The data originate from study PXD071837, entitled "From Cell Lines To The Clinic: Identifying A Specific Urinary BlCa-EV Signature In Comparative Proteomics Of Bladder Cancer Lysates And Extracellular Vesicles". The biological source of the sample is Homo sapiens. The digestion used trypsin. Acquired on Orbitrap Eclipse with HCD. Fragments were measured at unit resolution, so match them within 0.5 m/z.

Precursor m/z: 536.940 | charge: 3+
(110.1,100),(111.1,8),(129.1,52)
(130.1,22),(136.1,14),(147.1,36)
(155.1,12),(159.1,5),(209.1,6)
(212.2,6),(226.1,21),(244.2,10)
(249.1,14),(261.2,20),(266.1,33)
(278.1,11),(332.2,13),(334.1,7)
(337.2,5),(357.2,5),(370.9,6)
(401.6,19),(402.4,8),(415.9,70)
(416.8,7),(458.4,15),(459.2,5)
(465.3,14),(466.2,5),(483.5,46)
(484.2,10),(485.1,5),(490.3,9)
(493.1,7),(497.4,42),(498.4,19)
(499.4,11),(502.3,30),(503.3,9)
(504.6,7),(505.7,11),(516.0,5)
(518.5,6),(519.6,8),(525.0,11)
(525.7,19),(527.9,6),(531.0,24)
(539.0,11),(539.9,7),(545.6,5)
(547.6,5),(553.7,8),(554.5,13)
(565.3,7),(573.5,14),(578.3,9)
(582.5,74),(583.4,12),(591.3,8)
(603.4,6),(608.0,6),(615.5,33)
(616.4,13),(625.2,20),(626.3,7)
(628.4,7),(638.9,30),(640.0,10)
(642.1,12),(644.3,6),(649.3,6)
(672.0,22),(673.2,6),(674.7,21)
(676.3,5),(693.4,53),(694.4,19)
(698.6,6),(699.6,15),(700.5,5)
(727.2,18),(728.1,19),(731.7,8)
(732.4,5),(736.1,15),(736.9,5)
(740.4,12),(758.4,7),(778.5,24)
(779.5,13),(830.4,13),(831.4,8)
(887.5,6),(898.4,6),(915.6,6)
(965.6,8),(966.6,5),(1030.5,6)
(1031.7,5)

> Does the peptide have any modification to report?
No, none to report.

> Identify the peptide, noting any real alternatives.
  MVFSNNDEGLINKK | firm

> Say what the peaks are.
[(129.1, "y1-H2O"), (147.1, "y1"), (401.6, "y7++"), (465.3, "b4"), (466.2, "b4 iso1"), (502.3, "y4"), (503.3, "y4 iso1"), (516.0, "y9++"), (531.0, "precursor-H2O+++"), (554.5, "b10++"), (615.5, "y5"), (676.3, "b6-NH3"), (693.4, "b6"), (694.4, "b6 iso1"), (1030.5, "y9"), (1031.7, "y9 iso1")]

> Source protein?
F-box/LRR-repeat protein 2 (FBXL2, Q9UKC9), residues 1 to 14.

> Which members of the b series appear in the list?
b4, b6 and b10.

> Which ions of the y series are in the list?
y1, y4, y5, y7 and y9.

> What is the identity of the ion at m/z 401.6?
The peak at m/z 401.6 belongs to y7++, i.e. the last 7 residues (EGLINKK), charge 2+.